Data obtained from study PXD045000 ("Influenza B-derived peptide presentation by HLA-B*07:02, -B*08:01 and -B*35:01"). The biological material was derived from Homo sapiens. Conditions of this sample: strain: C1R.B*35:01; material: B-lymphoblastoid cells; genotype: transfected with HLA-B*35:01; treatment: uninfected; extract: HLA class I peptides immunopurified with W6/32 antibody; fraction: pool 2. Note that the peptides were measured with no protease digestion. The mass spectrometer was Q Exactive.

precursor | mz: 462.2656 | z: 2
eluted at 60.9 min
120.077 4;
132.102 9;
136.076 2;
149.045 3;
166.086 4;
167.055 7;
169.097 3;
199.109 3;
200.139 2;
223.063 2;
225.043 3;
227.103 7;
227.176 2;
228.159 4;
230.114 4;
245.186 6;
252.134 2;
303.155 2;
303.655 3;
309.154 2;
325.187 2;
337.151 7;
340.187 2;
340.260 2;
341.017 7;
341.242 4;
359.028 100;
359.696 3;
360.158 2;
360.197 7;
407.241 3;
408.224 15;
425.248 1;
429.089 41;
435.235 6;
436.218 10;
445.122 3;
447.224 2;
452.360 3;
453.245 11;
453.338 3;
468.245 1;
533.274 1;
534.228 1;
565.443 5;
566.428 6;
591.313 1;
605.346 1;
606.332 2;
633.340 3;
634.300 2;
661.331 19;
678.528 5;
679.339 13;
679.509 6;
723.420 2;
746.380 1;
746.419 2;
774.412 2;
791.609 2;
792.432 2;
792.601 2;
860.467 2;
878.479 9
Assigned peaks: 661.331 (b(7)-H2O), 679.339 (b(7)), 453.245 (b(5)), 436.218 (b(5)-NH3), 132.102 (y(1)), 337.151 (b(4)-NH3), 245.186 (y(2)), 435.235 (b(5)-H2O), 792.432 (b(8)), 227.176 (y(2)-H2O), 325.187 (internal-PAGV), 774.412 (b(8)-H2O), 340.187 (internal-PEI), 533.274 (b(6)-NH3), 425.248 (a(5))
Candidates, best first:
1) QPAGVPEIL [high]
Elemental formula: C42H70N10O13
Mass error: +4.6 ppm
Matched intensity: 24%
Bond coverage: 3 of 8
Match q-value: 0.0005
Stretches of unproven order: Q1-V5, P6-E7